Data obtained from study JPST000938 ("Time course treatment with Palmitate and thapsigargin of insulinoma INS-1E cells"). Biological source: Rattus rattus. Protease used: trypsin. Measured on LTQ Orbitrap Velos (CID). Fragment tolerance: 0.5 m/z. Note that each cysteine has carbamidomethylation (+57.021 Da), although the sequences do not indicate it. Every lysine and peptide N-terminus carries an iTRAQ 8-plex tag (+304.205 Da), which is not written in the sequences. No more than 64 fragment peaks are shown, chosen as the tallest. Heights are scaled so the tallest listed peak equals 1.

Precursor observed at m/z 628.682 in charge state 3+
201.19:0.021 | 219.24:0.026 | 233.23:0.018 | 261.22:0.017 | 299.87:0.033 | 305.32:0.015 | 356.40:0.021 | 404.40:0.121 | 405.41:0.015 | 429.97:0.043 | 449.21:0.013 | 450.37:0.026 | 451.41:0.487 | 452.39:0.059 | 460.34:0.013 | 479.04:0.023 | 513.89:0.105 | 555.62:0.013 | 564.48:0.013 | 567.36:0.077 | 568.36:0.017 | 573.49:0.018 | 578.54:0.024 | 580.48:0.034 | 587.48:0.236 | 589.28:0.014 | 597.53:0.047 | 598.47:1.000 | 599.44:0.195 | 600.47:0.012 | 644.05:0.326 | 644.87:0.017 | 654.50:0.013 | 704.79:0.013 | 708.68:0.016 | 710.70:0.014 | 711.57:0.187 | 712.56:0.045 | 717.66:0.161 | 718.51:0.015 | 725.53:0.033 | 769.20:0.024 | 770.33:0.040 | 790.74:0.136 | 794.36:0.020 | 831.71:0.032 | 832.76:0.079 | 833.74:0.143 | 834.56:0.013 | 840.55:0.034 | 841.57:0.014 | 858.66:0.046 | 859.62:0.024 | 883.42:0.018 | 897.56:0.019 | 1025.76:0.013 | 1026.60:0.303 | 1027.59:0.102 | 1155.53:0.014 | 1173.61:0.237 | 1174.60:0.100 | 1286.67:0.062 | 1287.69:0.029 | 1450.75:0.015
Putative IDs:
1) VYSADGEFLFK [firm]
Mods: only the fixed ones
Matched intensity: 81%
Order not fixed by the main ion series: none
Fragment ions: 299.87 is y_2^2; 356.40 is y_3^2; 404.40 is b_1; 405.41 is b_1 M+1; 429.97 is y_4^2; 451.41 is y_1; 452.39 is y_1 M+1; 513.89 is b_7^2 or y_6-18^2; 567.36 is b_2; 568.36 is b_2 M+1; 578.54 is b_8-18^2; 587.48 is b_8^2; 598.47 is y_2; 599.44 is y_2 M+1; 644.05 is b_9^2; 654.50 is b_3; 711.57 is y_3; 712.56 is y_3 M+1; 717.66 is b_10^2; 725.53 is b_4; 840.55 is b_5; 841.57 is b_5 M+1; 858.66 is y_4; 859.62 is y_4 M+1; 897.56 is b_6; 1026.60 is b_7; 1027.59 is b_7 M+1; 1173.61 is b_8; 1174.60 is b_8 M+1; 1286.67 is b_9; 1287.69 is b_9 M+1